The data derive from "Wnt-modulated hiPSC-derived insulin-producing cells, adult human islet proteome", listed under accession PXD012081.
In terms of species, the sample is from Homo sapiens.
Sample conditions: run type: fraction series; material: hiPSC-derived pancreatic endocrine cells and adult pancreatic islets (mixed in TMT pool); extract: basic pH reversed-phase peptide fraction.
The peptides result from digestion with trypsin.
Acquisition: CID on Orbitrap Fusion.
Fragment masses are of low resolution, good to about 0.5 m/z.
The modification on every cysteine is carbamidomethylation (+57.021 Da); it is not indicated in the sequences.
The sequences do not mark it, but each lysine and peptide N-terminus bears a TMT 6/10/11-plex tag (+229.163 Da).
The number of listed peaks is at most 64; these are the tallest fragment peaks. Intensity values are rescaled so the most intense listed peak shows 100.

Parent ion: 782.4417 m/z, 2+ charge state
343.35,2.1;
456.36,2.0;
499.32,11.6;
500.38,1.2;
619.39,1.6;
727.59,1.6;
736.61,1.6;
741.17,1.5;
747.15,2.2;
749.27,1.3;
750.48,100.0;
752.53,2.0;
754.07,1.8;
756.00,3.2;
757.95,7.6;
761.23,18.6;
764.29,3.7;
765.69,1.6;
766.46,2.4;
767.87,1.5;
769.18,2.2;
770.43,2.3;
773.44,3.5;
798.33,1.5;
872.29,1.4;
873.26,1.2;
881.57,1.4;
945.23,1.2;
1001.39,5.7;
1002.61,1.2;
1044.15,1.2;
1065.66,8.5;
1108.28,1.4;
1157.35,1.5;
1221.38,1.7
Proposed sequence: LLYM(+15.99)AIDGVAPR, 0.90
PTMs: oxidation on M4
Elemental formula: C68[13C]4H119N16[15N]O19S
Theoretical neutral mass: 1562.8693 Da
Precursor mass error: -0.3 ppm
Explained intensity: 14%
Backbone bonds with an ion: 3 of 11
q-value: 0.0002
From protein: 5'-3' exoribonuclease 2 (XRN2, Q9H0D6)
Residues: 97-108
Order not shown by the fragments: L1-L2, Y3-M4, A5-D7, G8-R12
Peak labels:
456.36 b2
499.32 y5
500.38 y5 iso1
766.46 b4
773.44 parent-H2O++
1065.66 b7